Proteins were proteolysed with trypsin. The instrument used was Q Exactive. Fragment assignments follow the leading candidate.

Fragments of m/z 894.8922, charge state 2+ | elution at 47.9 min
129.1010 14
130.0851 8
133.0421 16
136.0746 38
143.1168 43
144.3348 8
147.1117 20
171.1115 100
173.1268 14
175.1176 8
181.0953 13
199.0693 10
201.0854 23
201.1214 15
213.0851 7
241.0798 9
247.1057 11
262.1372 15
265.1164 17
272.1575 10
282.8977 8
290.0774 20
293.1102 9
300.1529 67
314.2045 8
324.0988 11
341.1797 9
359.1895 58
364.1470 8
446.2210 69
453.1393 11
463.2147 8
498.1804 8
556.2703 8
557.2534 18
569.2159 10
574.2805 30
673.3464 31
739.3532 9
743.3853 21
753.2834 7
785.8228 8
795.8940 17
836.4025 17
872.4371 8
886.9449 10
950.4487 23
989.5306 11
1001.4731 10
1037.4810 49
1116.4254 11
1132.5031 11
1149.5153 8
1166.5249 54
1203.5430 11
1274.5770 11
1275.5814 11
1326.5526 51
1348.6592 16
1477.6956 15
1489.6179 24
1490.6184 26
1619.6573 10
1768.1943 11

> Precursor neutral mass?
1787.770 Da [(m/z − 1.00728) × 2].

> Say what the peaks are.
129.1010 -> y1-H2O; 130.0851 -> y1-NH3; 133.0421 -> imm C(cam); 136.0746 -> imm Y; 143.1168 -> a2; 147.1117 -> y1; 171.1115 -> b2; 201.0854 -> int. AE; 213.0851 -> int. PD; 262.1372 -> y2; 265.1164 -> int. EY-CO; 272.1575 -> a3; 290.0774 -> int. C[Carbamidomethyl]E; 293.1102 -> int. EY; 300.1529 -> b3; 324.0988 -> int. YC[Carbamidomethyl]; 341.1797 -> y3-H2O; 359.1895 -> y3; 364.1470 -> int. AEY; 446.2210 -> y4; 453.1393 -> int. EYC[Carbamidomethyl]; 463.2147 -> b4; 556.2703 -> y5-H2O; 557.2534 -> y5-NH3; 574.2805 -> y5; 673.3464 -> y6; 836.4025 -> y7; 950.4487 -> y8; 1037.4810 -> y9; 1116.4254 -> b9; 1166.5249 -> y10; 1326.5526 -> y11; 1489.6179 -> y12; 1490.6184 -> y12 M+1

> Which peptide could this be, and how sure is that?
{"VAEYC[Carbamidomethyl]ESNYVQSPDK": 0.99}

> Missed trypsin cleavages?
Missed cleavages: none.

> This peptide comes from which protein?
Abl-interactor 2b (ABI2, A0A671Y3C0), residues 29 to 43.

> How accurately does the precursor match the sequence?
The calculated value is m/z 894.8909, and the resulting error is +1.5 ppm.